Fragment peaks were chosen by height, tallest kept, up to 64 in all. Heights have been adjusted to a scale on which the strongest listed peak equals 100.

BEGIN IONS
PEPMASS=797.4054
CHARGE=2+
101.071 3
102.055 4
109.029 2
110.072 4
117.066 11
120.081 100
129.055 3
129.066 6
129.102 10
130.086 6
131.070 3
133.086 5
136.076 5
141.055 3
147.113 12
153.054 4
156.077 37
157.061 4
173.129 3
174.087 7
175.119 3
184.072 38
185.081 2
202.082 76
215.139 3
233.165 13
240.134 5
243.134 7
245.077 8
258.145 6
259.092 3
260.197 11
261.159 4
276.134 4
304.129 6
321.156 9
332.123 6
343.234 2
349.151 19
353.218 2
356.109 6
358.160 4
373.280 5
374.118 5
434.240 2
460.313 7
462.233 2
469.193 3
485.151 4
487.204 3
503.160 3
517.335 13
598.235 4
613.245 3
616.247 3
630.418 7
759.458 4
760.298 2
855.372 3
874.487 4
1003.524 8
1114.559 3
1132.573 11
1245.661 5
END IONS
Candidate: [Carbamidomethyl]-SGFIEEDELGSILK
Confidence: medium
Observed mass: 1592.796 Da
What each peak is:
  120.08 imm. F
  202.08 b2
  184.07 b2-H2O
  349.15 b3
  517.34 y5
  233.17 int(FI-CO)
  147.11 y1
  260.20 y2
  117.07 a1
  1132.57 y10
  129.10 y1-H2O
  321.16 a3
  245.08 int(ED)
  1003.52 y9
  243.13 int(IE)
  460.31 y4
  174.09 a2
  630.42 y6
  130.09 y1-NH3
  258.15 int(LGS)
  356.11 int(EED-H2O)
  373.28 y3
  1245.66 y11
  240.13 int(LGS-H2O)
  374.12 int(EED)
  874.49 y8
  358.16 int(DEL)
  759.46 y7
  261.16 int(FI)
  102.06 imm. E
  487.20 int(IEED)
  215.14 int(IE-CO)
  503.16 int(EEDE)
  259.09 int(EE)
  1114.56 y10-H2O
  462.23 b4
  434.24 a4

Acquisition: The sample was prepared from Rattus norvegicus. Protease used: trypsin.